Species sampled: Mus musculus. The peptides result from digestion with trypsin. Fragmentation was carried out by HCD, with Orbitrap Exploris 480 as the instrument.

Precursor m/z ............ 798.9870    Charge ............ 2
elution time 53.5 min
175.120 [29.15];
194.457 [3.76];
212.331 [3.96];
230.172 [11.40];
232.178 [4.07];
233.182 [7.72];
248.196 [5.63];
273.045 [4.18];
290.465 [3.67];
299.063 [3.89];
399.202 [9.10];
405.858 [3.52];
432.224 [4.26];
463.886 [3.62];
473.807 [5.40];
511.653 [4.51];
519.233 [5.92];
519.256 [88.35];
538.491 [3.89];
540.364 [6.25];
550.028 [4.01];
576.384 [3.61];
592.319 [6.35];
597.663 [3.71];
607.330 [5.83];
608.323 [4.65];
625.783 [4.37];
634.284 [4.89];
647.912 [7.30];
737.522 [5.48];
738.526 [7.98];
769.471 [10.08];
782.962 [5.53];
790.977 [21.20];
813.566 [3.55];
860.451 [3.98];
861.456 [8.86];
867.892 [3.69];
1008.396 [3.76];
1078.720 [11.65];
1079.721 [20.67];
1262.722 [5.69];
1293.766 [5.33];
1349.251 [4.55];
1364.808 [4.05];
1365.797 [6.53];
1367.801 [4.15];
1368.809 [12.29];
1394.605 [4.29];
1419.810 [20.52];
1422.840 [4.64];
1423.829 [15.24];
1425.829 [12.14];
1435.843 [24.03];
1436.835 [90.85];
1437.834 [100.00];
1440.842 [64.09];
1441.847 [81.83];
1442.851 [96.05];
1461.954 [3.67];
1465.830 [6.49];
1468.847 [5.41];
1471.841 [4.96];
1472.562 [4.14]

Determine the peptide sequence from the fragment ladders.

The neutral mass calculated from the precursor m/z 798.9870 and charge 2+ is 1595.959 Da.

The y series goes from the C-terminus, and its starting value is water plus a proton (19.018):
y1 175.120: +156.102 = R
y3 432.224: +257.104 = possibly A + W, or E + Q
y4 519.256: +87.032 = S
y5 634.284: +115.028 = D
y7 860.451: +226.167 = tentatively L/I + L/I
Step from the last y ion to MH+: 736.52 = K(+304.21) with the terminal +304.21

b ladder as read from the N-terminus, with a proton (1.007) as the base:
b1 737.522: +736.515 = K(+304.21) with the terminal +304.21
b(n) 1078.720: +341.198 = a stretch of undetermined residues

Partial sequence: (tmtpro)-K(tmtpro){226.167}DS{257.104}R.

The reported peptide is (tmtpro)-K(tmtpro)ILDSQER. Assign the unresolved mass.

IL accounts for the 226.167 gap (calc. 226.168).
QE accounts for the 257.104 gap (calc. 257.101).
Whole peptide: calculated 1595.949 Da, measured 1595.959.

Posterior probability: 0.98
Annotated peaks:
  519.26 y4
  175.12 y1
  1078.72 b4
  737.52 b1
  634.28 y5
  432.22 y3
  860.45 y7